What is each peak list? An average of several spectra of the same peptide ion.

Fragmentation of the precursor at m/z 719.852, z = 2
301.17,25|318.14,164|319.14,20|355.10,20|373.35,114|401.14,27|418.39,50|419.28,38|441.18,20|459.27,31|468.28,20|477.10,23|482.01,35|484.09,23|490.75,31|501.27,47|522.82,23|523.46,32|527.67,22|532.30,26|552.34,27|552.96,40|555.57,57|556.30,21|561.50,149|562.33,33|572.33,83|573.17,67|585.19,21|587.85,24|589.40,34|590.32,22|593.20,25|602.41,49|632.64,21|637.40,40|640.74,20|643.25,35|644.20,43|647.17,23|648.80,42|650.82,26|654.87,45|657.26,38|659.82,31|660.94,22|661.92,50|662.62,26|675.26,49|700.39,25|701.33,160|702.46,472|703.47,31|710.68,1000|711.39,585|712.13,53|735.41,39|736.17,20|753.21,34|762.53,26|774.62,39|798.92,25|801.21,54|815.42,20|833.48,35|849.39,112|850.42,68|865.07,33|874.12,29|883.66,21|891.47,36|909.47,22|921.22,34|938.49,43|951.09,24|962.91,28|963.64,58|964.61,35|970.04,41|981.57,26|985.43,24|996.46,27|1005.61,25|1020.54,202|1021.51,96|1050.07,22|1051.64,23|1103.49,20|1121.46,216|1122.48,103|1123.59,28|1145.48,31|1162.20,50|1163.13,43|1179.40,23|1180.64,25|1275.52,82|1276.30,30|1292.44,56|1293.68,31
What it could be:
#1 DW[Oxidation]TGNYNAQLLK, probability 99%
Chemical formula: C64H95N17O21 | Calculated monoisotopic mass: 1437.6888 Da | Explained intensity: 42% | Species: Plasmodium falciparum | Residues the ladder does not order: D1-W2
Fragment matches: 373.35 is y3, 501.27 is y4, 572.33 is y5, 849.39 is y7, 963.64 is y8, 1020.54 is y9, 1121.46 is y10, 561.50 is y10^2, 318.14 is b2, 753.21 is b6, 938.49 is b8, 1179.40 is b10, 1292.44 is b11, 401.14 is b3-H2O, 1275.52 is b11-NH3, 710.68 is prec-H2O^2, 964.61 is y8 M+1, 1021.51 is y9 M+1, 1122.48 is y10 M+1

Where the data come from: Organism(s): Plasmodium falciparum. The spectra were recorded with CID fragmentation. Expect fragment mass errors of up to 0.5 m/z.